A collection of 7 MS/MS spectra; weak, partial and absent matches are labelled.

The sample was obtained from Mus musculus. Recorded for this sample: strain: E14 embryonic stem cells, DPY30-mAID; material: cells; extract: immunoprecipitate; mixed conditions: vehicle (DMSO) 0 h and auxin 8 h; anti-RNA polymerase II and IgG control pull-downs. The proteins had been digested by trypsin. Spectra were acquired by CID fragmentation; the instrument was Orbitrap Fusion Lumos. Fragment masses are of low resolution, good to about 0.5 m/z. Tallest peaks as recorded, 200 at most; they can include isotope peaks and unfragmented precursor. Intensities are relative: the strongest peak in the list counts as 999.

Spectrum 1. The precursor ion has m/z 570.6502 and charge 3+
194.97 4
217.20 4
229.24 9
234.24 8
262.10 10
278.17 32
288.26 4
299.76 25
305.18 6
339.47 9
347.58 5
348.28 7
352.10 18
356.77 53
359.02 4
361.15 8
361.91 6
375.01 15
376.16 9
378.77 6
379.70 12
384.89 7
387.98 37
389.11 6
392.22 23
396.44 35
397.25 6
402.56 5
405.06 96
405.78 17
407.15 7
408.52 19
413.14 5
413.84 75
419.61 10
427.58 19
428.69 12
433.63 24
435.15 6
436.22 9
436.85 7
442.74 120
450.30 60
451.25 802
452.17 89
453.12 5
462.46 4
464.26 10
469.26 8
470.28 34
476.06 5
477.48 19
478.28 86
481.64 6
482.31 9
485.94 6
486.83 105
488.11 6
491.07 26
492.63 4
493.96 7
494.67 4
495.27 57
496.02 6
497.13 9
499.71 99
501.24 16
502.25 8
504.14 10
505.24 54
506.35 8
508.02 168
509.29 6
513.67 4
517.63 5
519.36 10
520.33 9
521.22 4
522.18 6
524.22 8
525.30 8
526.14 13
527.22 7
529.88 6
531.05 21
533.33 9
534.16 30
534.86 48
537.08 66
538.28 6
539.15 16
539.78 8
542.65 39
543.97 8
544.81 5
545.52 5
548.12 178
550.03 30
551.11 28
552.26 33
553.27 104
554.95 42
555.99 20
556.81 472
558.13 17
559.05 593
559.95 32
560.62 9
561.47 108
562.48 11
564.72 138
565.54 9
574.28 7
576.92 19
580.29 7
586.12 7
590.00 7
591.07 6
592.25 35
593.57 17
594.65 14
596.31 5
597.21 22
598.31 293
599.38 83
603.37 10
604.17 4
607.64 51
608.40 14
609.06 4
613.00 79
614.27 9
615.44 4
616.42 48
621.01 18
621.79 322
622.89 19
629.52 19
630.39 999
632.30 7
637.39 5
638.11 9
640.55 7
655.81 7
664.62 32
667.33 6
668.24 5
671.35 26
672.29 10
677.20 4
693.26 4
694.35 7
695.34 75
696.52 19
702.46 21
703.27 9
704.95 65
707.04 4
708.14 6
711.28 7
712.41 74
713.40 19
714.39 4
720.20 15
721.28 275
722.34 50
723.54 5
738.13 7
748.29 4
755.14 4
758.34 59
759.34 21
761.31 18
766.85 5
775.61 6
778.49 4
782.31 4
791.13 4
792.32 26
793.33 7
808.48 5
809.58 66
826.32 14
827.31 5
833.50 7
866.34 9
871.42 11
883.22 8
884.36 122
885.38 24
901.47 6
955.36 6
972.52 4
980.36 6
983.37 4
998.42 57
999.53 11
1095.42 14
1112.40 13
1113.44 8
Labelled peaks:
mz,ion
451.25,y1 +K[TMTpro]
598.31,y2 +F
299.76,y2²⁺
712.41,y3 +N
356.77,y3²⁺
413.84,y4²⁺ +N
495.27,y5²⁺ +Y
392.22,b1 +[TMTpro]-S
505.24,b2 +L
592.25,b3 +S
721.28,b4 +E
884.36,b5 +Y
442.74,b5²⁺
998.42,b6 +N
499.71,b6²⁺
556.81,b7²⁺ +N
630.39,b8²⁺ +F
695.34,y3-NH3
486.83,y5-NH3²⁺
433.63,b5-H2O²⁺
621.79,b8-H2O²⁺
564.72,parent-H2O³⁺
452.17,y1+i
506.35,b2+i
599.38,y2+i
696.52,y3-NH3+i
713.40,y3+i
722.34,b4+i
885.38,b5+i
999.53,b6+i
Potential peptides:
1. [TMTpro]-SLSEYNNFK[TMTpro] - very high
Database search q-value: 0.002
Observed mass: 1708.929 Da

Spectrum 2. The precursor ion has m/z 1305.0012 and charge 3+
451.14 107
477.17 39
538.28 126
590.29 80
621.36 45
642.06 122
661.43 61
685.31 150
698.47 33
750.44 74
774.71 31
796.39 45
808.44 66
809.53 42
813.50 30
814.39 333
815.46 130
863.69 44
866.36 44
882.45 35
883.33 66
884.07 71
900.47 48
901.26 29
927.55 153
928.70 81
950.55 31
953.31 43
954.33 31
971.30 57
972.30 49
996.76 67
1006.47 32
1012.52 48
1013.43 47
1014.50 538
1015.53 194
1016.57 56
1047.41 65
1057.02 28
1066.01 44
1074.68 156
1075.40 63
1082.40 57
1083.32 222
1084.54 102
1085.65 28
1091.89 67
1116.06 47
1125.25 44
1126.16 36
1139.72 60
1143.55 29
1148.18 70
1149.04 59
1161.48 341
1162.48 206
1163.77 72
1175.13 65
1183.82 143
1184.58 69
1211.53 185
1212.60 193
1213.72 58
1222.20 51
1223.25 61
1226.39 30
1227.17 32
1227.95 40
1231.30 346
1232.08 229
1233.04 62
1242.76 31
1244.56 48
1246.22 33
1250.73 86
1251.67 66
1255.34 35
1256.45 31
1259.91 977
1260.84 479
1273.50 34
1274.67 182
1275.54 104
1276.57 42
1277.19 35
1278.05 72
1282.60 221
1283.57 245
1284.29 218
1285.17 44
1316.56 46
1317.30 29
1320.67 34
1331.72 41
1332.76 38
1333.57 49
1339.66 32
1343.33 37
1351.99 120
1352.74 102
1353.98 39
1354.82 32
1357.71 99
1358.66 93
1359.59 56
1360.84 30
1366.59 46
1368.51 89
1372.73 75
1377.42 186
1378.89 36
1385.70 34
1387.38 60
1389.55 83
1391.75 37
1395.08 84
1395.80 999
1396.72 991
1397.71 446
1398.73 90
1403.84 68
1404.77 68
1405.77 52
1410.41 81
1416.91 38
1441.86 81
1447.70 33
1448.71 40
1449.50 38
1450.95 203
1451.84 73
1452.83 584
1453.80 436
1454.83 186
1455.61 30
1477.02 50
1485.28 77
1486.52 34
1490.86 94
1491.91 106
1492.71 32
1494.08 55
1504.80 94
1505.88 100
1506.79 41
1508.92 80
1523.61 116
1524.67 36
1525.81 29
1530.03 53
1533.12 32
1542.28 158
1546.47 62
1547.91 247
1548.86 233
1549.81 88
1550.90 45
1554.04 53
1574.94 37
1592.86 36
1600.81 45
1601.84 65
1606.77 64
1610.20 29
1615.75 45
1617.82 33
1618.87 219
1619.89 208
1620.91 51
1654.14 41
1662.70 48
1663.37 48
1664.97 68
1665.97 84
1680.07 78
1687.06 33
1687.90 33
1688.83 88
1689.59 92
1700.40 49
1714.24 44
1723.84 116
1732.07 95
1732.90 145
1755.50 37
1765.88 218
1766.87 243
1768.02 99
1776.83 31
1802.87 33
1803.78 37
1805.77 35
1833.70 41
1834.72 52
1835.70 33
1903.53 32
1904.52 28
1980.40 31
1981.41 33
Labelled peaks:
mz,ion
451.14,y1 +K[TMTpro]
538.28,y2 +S
685.31,y3 +M[Oxidation]
814.39,y4 +E
927.55,y5 +L
1014.50,y6 +S
1161.48,y7 +F
1274.67,y8 +I
1403.84,y9 +E
1490.86,y10 +S
1547.91,y11 +G
1618.87,y12 +A
1802.87,y14 +AI
1074.68,y17²⁺ +PFT
1231.30,y20²⁺ +PDT
1259.91,y21²⁺ +G
1351.99,y23²⁺ +AL
590.29,b3 +[TMTpro]-TAI
661.43,b4 +A
1012.52,b7 +M[Dioxidation]GM
1211.53,b9 +AQ
1282.60,b10 +A
1395.80,b11 +L
1452.83,b12 +G
1765.88,b15 +PDT
1183.82,b21²⁺
1212.60,b22²⁺ +G
1250.73,y21-H2O²⁺
1732.07,b31²⁺ or y13
815.46,y4+i
928.70,y5+i
1015.53,y6+i
1162.48,y7+i
1275.54,y8+i
1396.72,b11+i
1404.77,y9+i
1453.80,b12+i
1491.91,y10+i
1548.86,y11+i
1619.89,y12+i
1766.87,b15+i
1803.78,y14+i
Potential peptides:
1. [TMTpro]-TAIAM[Dioxidation]GMAQALGPDTPFTAIAGSEIFSLEM[Oxidation]SK[TMTpro] - low
2. [TMTpro]-TAIAMGM[Dioxidation]AQALGPDTPFTAIAGSEIFSLEM[Oxidation]SK[TMTpro] - very low
Observed mass: 3911.982 Da

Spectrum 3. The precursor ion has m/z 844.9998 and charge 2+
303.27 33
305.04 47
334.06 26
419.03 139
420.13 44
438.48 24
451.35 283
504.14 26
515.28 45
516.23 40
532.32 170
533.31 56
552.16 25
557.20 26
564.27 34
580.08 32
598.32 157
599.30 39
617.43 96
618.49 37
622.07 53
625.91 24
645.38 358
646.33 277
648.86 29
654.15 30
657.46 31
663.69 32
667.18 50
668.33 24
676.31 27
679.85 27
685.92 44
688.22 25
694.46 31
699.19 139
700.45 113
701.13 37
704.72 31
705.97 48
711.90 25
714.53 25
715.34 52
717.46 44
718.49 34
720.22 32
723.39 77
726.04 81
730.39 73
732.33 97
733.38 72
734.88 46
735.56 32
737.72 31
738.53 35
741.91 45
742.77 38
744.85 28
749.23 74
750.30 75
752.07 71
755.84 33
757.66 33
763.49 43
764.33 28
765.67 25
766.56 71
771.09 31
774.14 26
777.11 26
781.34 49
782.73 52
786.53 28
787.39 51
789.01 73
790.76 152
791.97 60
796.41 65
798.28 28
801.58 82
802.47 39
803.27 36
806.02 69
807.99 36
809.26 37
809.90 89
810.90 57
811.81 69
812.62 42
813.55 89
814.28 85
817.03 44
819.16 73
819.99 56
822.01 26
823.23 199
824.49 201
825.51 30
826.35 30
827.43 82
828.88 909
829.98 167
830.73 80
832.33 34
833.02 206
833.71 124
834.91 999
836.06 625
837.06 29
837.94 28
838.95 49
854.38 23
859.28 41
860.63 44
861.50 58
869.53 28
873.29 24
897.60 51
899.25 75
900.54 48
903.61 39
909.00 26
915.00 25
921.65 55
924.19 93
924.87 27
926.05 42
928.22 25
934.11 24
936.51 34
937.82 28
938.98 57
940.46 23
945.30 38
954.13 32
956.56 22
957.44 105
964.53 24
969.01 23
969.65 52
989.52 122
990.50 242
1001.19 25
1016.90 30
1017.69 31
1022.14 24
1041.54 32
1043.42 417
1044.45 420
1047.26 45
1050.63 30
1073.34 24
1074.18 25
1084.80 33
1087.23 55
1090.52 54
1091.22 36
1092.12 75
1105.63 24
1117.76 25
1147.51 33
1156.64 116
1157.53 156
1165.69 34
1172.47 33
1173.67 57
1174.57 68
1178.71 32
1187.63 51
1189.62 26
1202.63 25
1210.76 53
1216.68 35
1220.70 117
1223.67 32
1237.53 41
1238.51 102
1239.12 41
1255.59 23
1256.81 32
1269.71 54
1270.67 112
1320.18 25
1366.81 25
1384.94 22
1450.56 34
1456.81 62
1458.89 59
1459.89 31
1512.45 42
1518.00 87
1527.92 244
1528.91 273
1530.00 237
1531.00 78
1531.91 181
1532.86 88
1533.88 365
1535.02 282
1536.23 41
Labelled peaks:
mz,ion
451.35,y1 +K[TMTpro]
598.32,y2 +F
699.19,y3 +T
956.56,y5 +QE
1043.42,y6 +S
1156.64,y7 +I
1269.71,y8 +L
419.03,b1 +[TMTpro]-N
532.32,b2 +L
645.38,b3 +I
732.33,b4 +S
989.52,b6 +QE
1090.52,b7 +T
1237.53,b8 +F
515.28,b2-NH3
1220.70,b8-NH3
617.43,a3
420.13,b1+i
533.31,b2+i
599.30,y2+i
Potential peptides:
1. [TMTpro]-NLISQETFK[TMTpro] with an M+1 precursor - very high
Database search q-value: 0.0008
Observed mass: 1687.985 Da (M+1 peak)

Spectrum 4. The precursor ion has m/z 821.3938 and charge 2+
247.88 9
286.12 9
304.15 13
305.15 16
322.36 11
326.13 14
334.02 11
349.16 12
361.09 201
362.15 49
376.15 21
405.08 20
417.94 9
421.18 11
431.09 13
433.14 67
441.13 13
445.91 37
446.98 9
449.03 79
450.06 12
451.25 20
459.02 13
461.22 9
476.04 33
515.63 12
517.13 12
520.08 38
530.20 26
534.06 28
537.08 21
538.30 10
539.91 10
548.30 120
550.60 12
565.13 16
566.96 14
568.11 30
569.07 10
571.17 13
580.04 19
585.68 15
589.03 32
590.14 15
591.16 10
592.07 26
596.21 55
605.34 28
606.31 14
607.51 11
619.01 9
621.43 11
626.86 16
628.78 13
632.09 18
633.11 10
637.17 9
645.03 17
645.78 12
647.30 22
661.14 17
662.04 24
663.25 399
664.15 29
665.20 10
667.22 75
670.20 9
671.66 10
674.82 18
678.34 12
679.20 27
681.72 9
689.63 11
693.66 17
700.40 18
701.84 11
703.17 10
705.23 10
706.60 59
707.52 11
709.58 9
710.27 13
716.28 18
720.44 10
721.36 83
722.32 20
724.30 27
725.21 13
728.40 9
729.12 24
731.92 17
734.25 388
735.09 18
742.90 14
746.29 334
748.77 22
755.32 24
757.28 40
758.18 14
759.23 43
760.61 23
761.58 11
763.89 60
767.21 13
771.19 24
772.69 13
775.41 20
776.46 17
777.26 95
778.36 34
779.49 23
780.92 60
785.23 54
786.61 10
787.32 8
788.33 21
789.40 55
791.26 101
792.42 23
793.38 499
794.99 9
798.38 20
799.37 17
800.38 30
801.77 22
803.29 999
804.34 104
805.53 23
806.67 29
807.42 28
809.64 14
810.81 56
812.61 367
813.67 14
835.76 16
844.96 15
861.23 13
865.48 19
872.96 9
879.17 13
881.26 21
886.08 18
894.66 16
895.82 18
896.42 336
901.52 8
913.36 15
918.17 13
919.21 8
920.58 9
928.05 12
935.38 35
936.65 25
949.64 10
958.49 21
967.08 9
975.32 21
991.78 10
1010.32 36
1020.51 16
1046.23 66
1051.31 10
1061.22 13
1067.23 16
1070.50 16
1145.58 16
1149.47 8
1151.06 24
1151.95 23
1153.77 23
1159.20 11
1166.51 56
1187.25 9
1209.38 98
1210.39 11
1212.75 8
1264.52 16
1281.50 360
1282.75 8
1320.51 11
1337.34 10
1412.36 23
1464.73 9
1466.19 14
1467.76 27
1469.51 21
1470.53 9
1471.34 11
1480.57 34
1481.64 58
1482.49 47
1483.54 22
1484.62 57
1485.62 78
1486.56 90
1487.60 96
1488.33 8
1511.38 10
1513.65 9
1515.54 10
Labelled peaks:
mz,ion
361.09,y3 +GVW
476.04,y4 +D
746.29,y7 +NGV
975.32,y9 +ND
1209.38,y11 +YA
433.14,b1 +[TMTpro]-Q
596.21,b2 +Y
667.22,b3 +A
896.42,b5 +ND
1010.32,b6 +N
1166.51,b8 +GV
1281.50,b9 +D
729.12,y7-NH3
812.61,parent-H2O²⁺
362.15,y3+i
1210.39,y11+i
Potential peptides:
1. [TMTpro]-QYANDNGVDGVW - very high
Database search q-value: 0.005
Observed mass: 1640.773 Da

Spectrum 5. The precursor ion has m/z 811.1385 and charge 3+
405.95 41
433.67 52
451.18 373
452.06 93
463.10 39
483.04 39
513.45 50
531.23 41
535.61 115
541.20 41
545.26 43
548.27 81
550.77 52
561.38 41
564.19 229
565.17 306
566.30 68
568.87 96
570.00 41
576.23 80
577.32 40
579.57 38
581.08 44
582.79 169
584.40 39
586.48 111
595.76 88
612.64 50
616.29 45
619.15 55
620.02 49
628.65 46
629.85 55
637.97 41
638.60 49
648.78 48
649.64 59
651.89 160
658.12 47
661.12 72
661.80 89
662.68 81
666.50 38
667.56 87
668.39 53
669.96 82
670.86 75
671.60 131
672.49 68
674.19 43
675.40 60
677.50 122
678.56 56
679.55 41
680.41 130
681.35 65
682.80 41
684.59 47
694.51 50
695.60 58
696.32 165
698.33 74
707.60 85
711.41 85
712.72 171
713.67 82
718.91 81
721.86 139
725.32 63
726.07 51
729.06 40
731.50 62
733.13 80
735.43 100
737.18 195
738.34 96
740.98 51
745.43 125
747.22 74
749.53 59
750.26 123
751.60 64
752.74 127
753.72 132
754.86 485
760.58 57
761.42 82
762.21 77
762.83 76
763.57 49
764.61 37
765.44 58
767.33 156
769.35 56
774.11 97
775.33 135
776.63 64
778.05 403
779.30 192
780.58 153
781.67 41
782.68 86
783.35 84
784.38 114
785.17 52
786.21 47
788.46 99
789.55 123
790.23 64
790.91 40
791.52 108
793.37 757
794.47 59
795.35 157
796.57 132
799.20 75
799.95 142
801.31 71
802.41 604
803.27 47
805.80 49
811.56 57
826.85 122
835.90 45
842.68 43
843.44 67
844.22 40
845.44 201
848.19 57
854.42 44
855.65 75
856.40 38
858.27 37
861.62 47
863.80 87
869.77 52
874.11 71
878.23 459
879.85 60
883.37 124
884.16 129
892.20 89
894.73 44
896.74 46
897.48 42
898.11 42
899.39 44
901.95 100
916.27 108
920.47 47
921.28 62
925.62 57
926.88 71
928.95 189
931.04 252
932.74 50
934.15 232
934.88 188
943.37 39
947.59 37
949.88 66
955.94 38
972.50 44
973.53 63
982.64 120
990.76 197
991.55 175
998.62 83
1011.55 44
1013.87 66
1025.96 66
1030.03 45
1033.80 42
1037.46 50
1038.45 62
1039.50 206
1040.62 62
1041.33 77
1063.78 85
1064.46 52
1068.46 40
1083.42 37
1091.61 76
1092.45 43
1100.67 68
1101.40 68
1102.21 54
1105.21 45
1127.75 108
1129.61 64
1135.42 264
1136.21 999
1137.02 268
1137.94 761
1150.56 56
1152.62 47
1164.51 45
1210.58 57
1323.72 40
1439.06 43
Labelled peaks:
mz,ion
451.18,y1 +K[TMTpro]
677.50,y3 +IL
750.26,b5
721.86,b11²⁺
878.23,b14²⁺ +LAQ
883.37,b6-H2O
452.06,y1+i
678.56,y3+i
Potential peptides:
1. [TMTpro]-TGLSSEQTVNVLAQILK[TMTpro] + a sodium ion in place of a proton (+21.982 Da) (site open) - low
Observed mass: 2430.394 Da

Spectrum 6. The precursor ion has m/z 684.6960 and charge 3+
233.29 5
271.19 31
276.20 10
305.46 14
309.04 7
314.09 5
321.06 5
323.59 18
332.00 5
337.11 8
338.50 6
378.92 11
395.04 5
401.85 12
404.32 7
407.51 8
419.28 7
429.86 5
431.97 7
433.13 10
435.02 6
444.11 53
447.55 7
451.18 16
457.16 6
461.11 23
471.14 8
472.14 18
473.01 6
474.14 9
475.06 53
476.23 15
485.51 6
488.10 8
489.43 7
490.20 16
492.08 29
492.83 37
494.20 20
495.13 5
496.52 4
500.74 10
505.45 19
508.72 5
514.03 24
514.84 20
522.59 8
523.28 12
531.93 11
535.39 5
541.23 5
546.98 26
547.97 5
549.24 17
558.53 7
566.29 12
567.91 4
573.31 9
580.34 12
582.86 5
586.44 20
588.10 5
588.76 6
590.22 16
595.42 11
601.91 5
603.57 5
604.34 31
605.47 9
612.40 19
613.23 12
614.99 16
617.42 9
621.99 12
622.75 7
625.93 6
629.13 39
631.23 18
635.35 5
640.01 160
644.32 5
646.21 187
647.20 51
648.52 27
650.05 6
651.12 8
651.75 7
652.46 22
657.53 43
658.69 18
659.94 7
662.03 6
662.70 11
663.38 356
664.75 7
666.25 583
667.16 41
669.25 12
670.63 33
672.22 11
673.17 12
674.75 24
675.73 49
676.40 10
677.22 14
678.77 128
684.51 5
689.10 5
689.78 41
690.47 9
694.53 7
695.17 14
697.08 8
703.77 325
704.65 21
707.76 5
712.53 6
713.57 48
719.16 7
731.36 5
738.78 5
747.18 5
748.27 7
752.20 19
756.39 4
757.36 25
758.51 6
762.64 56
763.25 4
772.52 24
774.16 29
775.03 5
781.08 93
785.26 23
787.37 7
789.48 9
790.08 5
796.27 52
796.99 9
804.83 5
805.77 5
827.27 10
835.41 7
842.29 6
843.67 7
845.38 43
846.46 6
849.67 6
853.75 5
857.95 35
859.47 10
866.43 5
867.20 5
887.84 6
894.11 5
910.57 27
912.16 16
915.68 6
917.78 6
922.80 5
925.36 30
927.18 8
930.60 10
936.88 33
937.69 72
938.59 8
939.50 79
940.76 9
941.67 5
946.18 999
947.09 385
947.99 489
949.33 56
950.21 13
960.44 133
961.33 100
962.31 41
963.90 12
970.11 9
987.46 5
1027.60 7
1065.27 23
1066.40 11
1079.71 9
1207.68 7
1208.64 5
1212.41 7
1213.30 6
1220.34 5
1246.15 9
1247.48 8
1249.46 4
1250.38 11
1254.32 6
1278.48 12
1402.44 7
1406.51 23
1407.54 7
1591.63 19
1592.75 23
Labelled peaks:
mz,ion
492.08,y4
646.21,y6 +PG
845.38,y8 +AQ
796.27,y15²⁺
494.20,b6²⁺
604.34,b8²⁺ +GY
640.01,b9²⁺ +A
703.77,b10²⁺ +Q
781.08,b12²⁺ +PG
857.95,b14²⁺ +PG
939.50,b15²⁺ +Y
757.36,y7-NH3
678.77,parent-H2O³⁺
647.20,y6+i
758.51,y7-NH3+i
846.46,y8+i
Potential peptides:
1. [TMTpro]-RPPFGQGYAQPGPGYR - very high
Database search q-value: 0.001
Observed mass: 2051.066 Da

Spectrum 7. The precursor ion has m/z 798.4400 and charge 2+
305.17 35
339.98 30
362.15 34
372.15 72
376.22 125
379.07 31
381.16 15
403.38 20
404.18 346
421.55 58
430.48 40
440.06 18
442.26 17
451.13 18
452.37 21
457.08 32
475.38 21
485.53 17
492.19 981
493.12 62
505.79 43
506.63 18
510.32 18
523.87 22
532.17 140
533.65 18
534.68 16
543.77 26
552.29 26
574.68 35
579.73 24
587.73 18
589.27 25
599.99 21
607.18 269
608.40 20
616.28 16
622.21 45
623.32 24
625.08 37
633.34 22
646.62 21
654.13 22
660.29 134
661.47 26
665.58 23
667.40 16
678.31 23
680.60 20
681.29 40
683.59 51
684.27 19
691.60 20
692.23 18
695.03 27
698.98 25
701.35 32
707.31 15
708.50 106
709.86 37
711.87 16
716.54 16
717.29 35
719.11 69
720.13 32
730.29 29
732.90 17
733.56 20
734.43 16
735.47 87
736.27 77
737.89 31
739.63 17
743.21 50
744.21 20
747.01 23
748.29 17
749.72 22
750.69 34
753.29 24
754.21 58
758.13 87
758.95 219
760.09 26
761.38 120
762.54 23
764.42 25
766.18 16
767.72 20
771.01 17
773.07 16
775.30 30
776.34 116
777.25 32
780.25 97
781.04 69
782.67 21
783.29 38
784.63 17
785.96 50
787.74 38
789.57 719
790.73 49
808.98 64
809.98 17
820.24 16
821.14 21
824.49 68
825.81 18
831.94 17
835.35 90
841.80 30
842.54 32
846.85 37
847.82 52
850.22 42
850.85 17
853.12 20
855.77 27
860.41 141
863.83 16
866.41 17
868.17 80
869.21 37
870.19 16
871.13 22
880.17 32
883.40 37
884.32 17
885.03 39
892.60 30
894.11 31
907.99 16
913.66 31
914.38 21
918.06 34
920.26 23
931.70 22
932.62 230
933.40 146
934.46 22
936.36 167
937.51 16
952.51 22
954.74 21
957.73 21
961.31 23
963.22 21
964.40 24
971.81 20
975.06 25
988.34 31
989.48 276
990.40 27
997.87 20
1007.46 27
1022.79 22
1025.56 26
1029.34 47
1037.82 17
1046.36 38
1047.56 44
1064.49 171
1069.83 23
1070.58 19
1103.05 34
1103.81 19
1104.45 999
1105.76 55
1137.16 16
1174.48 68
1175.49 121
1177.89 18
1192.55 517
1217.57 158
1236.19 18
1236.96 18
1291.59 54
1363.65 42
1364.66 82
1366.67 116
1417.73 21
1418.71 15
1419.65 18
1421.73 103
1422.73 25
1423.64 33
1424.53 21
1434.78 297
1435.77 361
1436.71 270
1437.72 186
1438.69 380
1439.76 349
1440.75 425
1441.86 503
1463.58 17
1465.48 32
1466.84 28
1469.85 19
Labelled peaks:
mz,ion
379.07,y3 +FGR
492.19,y4 +L
607.18,y5 +D
835.35,y7 +VQ[Deamidated]
936.36,y8 +T
1064.49,y9 +Q
1192.55,y10 +Q
404.18,b1 +[TMTpro]-V
532.17,b2 +Q
660.29,b3 +Q
761.38,b4 +T
860.41,b5 +V
989.48,b6 +Q[Deamidated]
1104.45,b7 +D
1217.57,b8 +L
1364.66,b9 +F
1421.73,b10 +G
1174.48,y10-H2O
1175.49,y10-NH3
376.22,a1
789.57,parent-H2O²⁺
493.12,y4+i
661.47,b3+i
762.54,b4+i
937.51,y8+i
990.40,b6+i
1422.73,b10+i
Potential peptides:
1. [TMTpro]-VQQTVQ[Deamidated]DLFGR - very high
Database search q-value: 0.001
Observed mass: 1594.865 Da